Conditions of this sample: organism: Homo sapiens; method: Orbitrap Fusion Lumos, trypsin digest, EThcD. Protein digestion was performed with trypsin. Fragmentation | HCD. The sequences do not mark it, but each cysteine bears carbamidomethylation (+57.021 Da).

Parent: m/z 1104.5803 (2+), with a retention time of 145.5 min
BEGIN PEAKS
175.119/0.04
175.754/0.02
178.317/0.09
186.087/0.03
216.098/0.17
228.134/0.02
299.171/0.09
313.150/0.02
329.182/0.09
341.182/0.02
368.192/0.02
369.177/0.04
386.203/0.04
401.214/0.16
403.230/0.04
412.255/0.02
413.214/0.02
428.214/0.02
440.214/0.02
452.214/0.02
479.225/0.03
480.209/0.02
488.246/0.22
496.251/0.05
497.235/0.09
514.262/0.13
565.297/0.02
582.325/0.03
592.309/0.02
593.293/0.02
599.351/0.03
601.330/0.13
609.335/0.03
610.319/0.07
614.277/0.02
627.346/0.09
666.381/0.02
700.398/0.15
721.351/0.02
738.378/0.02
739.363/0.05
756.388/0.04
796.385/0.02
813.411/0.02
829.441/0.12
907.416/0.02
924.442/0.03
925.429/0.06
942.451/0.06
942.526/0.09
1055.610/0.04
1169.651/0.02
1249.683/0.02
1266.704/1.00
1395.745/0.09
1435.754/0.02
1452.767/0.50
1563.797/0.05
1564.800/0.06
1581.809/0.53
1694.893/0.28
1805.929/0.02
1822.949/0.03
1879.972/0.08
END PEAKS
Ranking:
- TNLGQIEGEPNLLEVLSPER (99%)
Modified residues: none
Intensity explained: 92%
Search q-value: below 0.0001
Stretches of unproven order: T1-N2, P18-E19
Fragment ions:
- 175.119: y1
- 401.214: y3
- 488.246: y4
- 601.330: y5
- 700.398: y6
- 829.441: y7
- 942.526: y8
- 1055.610: y9
- 1169.651: y10
- 1266.704: y11
- 1395.745: y12
- 1452.767: y13
- 1581.809: y14
- 1694.893: y15
- 1822.949: y16
- 1879.972: y17
- 216.098: b2
- 329.182: b3
- 386.203: b4
- 514.262: b5
- 627.346: b6
- 756.388: b7
- 813.411: b8
- 942.451: b9
- 1249.683: y11-NH3
- 1435.754: y13-NH3
- 1563.797: y14-H2O
- 1805.929: y16-NH3
- 368.192: b4-H2O
- 369.177: b4-NH3
- 496.251: b5-H2O
- 497.235: b5-NH3
- 609.335: b6-H2O
- 610.319: b6-NH3
- 738.378: b7-H2O
- 739.363: b7-NH3
- 796.385: b8-NH3
- 924.442: b9-H2O
- 925.429: b9-NH3
- 599.351: a6
- 186.087: internal-GQ
- 228.134: internal-NL
- 299.171: internal-LGQ
- 412.255: internal-LGQI
- 413.214: internal-NLGQ
- 428.214: internal-GQIE
- 666.381: internal-PNLLEV
- 1564.800: y14-H2O M+1